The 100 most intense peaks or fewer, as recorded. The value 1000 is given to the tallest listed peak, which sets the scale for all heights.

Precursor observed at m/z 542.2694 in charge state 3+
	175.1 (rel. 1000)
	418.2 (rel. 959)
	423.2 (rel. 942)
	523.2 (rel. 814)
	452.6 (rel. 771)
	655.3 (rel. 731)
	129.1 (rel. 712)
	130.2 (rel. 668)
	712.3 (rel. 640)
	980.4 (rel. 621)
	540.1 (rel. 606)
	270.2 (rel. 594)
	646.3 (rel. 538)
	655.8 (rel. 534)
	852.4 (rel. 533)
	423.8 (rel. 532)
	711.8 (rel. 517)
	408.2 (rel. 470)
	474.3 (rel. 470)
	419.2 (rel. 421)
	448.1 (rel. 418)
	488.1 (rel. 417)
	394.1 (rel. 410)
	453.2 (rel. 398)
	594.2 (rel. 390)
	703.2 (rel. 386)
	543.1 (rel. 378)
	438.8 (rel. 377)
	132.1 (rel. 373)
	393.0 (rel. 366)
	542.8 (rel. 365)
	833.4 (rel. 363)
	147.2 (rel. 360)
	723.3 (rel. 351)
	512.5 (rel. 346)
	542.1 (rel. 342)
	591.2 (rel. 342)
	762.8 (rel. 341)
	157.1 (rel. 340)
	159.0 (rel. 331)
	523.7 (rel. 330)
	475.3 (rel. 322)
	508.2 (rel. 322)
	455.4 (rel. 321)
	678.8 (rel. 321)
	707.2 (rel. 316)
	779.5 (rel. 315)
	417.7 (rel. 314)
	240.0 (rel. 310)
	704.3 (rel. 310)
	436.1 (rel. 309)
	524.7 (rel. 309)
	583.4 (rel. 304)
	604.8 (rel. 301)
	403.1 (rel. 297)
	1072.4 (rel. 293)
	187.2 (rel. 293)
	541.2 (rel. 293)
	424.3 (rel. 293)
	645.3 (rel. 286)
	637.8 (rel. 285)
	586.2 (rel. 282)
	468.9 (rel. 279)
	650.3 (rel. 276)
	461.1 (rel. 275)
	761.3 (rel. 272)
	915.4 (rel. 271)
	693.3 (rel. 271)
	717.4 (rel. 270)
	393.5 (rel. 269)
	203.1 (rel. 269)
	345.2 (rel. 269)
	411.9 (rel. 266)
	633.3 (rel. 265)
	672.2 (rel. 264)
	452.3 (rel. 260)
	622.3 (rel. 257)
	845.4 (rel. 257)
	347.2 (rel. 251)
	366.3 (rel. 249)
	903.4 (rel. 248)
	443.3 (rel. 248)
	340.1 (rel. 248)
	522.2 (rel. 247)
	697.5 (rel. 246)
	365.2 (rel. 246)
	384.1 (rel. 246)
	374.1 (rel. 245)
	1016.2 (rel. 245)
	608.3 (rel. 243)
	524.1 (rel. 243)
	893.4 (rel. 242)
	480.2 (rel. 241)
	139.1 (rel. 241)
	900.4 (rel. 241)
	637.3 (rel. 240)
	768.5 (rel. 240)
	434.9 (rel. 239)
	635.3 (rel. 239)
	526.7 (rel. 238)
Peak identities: y1 (147.2), y4 (408.2), y5 (523.2), y6 (594.2), y7 (723.3), y9 (980.4), y10++ (540.1), y11++ (604.8), y12++ (655.3), y13++ (712.3), y14++ (762.8), b2 (203.1), b6 (645.3), y1-H2O (129.1), a2 (175.1)
Call: TTLTEVEKEAN(deam)SSSK
Reliability: 98%
Modified residues: deamidation on N11 | Chemical formula: C66H113N17O30 | Intensity explained: 21% | Species: Trichodesmium erythraeum | Stretches of unproven order: E7-K8

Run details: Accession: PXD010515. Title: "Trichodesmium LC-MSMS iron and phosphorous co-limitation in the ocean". organism=Trichodesmium erythraeum IMS101. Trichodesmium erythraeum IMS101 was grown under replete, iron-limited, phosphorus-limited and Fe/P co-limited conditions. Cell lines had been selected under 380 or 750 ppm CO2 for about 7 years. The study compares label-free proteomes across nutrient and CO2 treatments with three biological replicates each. The sample: strain: IMS101. Enzyme: trypsin. The mass spectrometer was Orbitrap Fusion. Low-resolution MS/MS; allow 0.5 m/z on fragment masses.